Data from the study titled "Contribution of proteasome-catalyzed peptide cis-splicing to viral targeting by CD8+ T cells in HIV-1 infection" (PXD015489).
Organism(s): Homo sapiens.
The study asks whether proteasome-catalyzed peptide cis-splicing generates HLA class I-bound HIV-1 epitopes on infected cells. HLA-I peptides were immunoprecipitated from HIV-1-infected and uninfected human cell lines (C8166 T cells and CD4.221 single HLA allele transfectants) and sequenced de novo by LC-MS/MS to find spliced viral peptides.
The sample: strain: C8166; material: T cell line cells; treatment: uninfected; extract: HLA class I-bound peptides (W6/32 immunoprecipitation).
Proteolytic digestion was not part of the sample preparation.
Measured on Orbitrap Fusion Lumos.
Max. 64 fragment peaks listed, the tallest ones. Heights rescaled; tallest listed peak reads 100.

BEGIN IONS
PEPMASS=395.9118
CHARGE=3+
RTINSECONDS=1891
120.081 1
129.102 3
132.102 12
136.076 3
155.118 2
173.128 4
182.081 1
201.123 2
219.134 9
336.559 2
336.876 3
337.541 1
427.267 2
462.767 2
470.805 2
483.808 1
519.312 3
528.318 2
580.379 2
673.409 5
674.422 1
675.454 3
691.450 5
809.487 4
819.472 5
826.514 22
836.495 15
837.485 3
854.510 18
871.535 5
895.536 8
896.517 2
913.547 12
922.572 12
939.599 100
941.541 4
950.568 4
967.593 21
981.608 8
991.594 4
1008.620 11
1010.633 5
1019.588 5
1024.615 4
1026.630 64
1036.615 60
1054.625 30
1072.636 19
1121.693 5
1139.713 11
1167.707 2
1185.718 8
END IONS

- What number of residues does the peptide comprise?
  The peptide is 9 residues long.

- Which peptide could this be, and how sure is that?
  1. HRRLKYISL (99%)

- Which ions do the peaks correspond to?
  a7 (939.599) | a8 (1026.630) | b8-18 (1036.615) | b8 (1054.625) | a6 (826.514) | b7 (967.593) | b6 (854.510) | b6-18 (836.495) | y1 (132.102) | y2 (219.134) | prec (1185.718) | b5 (691.450) | b7-17 (950.568) | b6-17 (837.485) | immonium Y (136.076) | y2-18 (201.123) | b5-17 (674.422)

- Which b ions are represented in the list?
  b5, b6, b7 and b8.

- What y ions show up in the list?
  y1 and y2.

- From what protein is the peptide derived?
  UDP-galactose translocator (SLC35A2, P78381), residues 32 to 40.

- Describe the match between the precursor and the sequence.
  Theoretical m/z = 395.9120, thus error = -0.5 ppm.